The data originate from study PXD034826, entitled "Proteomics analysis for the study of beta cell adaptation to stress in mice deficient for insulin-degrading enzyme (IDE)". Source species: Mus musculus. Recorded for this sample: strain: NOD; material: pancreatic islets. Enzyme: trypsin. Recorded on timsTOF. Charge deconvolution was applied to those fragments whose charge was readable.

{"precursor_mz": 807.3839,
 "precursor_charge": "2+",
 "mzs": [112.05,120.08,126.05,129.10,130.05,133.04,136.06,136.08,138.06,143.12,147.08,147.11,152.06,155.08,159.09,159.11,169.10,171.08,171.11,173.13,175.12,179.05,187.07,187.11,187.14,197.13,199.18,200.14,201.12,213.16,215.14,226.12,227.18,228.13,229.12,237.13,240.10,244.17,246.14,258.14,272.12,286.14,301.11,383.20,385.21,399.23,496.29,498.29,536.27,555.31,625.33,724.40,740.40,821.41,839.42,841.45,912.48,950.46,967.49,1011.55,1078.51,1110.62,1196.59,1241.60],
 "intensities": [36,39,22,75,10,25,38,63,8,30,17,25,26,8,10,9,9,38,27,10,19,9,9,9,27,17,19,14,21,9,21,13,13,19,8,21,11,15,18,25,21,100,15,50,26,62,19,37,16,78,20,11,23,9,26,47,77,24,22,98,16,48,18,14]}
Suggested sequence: IGSC(+57.02)TQQDVELHVQ
How sure: 0.99
PTMs: carbamidomethylation on C4 | Formula: C66H108N20O25S | Calculated mass: 1612.7515 Da | Precursor error: +1.1 ppm | Share of listed intensity explained: 23% | Backbone bonds with an ion: 11 of 13 | Taxon: Mus musculus | Measured neutral mass: 1612.753 Da | Termini: one end was not made by the enzyme
What each peak is:
m/z 130.05: y1-NH3
m/z 133.04: C(cam) immonium
m/z 143.12: a2
m/z 147.08: y1
m/z 171.11: b2
m/z 228.13: y2-H2O
m/z 229.12: y2-NH3
m/z 246.14: y2
m/z 258.14: b3
m/z 383.20: y3
m/z 496.29: y4
m/z 625.33: y5
m/z 724.40: y6
m/z 821.41: y7-H2O
m/z 839.42: y7
m/z 950.46: y8-NH3
m/z 967.49: y8
m/z 1078.51: y9-NH3
m/z 1196.59: y10